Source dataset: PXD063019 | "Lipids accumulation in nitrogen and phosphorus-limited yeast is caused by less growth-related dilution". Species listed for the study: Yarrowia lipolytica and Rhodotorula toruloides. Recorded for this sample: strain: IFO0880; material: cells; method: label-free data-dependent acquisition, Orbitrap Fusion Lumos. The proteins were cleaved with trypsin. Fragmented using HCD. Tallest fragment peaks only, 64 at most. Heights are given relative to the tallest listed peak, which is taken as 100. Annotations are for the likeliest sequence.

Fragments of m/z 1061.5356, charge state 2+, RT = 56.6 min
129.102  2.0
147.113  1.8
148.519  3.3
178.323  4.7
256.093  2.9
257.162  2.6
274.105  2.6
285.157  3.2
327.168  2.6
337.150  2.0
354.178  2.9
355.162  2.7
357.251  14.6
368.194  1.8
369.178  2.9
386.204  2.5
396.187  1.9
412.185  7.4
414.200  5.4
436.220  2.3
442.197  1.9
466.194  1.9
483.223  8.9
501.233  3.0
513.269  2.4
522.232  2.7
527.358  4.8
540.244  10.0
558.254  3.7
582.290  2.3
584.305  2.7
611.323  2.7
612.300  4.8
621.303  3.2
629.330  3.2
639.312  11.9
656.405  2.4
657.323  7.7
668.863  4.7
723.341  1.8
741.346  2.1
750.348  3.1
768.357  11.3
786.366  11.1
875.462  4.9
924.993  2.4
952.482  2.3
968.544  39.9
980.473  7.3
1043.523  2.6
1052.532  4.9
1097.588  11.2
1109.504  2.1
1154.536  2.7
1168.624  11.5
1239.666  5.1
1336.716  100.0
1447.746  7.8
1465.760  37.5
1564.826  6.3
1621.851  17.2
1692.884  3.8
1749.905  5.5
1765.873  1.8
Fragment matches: [(147.113, "y_1 +K"), (357.251, "y_3 +PL"), (527.358, "y_5 +GL"), (656.405, "y_6 +E"), (968.544, "y_9 +PSQ"), (1097.588, "y_10 +E"), (1168.624, "y_11 +A"), (1239.666, "y_12 +A"), (1336.716, "y_13 +P"), (668.863, "y_13++"), (1465.760, "y_14 +E"), (1564.826, "y_15 +V"), (1621.851, "y_16 +G"), (1692.884, "y_17 +A"), (1749.905, "y_18 +G"), (875.462, "y_18++"), (924.993, "y_19++ +V"), (274.105, "b_3 +EGS"), (501.233, "b_6 +VGA"), (558.254, "b_7 +G"), (657.323, "b_8 +V"), (786.366, "b_9 +E"), (1154.536, "b_13"), (129.102, "y_1-H2O"), (1447.746, "y_14-H2O"), (256.093, "b_3-H2O"), (355.162, "b_4-H2O"), (412.185, "b_5-H2O"), (483.223, "b_6-H2O"), (540.244, "b_7-H2O"), (639.312, "b_8-H2O"), (768.357, "b_9-H2O"), (629.330, "a_8"), (1052.532, "precursor-H2O++"), (285.157, "internal VGAG"), (369.178, "internal EPAA"), (442.197, "internal EPSQ"), (612.300, "internal PSQEGL")]
Proposed peptide: EGSVGAGVEPAAEPSQEGLPLK
How sure: confident
Theoretical neutral mass: 2121.0590 Da; Explained intensity: 84%; Backbone bonds with an ion: 15 of 21; From protein: Putative kinesin K39 (FGENESH: predicted gene_18.78, A0A0K3CW38); Residues: 175-196; Taxon: Rhodotorula toruloides; Stretches of unproven order: E1-S3, P14-Q16, G18-L19, P20-L21